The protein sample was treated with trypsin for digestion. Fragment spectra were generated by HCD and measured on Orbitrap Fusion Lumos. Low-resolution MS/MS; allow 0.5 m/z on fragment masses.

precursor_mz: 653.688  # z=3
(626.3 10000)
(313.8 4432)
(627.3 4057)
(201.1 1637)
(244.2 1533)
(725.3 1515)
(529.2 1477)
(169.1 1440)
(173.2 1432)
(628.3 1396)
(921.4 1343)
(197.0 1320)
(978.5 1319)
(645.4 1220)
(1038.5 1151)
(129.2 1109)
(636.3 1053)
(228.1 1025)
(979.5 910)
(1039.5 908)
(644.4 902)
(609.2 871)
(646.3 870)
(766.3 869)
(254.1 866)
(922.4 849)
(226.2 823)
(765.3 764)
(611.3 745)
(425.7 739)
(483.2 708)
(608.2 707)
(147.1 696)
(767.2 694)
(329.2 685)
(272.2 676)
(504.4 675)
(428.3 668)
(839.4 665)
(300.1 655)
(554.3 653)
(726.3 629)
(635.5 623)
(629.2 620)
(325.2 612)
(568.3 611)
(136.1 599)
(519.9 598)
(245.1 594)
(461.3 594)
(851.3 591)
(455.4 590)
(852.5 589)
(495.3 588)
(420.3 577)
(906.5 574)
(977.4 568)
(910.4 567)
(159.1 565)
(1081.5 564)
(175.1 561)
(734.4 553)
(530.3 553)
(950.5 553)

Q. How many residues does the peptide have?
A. 21 amino acid residues.

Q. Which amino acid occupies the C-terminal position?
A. Arginine, i.e. R.

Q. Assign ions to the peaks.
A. y1+ +R = 175.1 | y3+ +PG = 329.2 | y5+ +PC = 529.2 | y6+ +P = 626.3 | y6++ = 313.8 | y7+ +V = 725.3 | y9+ +PV = 921.4 | y9++ = 461.3 | y10+ +G = 978.5 | y17++ = 766.3 | b2+ +TV = 201.1 | b3+ +V = 300.1 | b4+ +Q = 428.3 | b9+ = 839.4 | b10+ +A = 910.4 | b12+ +AG = 1038.5 | b12++ = 519.9 | b13++ +P = 568.3 | y6-H2O+ = 608.2 | y6-NH3+ = 609.2 | a2+ = 173.2 | a3+ = 272.2 | y5+ M+1 = 530.3 | y6+ M+1 = 627.3 | y7+ M+1 = 726.3 | y9+ M+1 = 922.4 | y10+ M+1 = 979.5 | b12+ M+1 = 1039.5

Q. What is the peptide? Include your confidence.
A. TVVQPSVGAAAGPVVPPCPGR [0.99]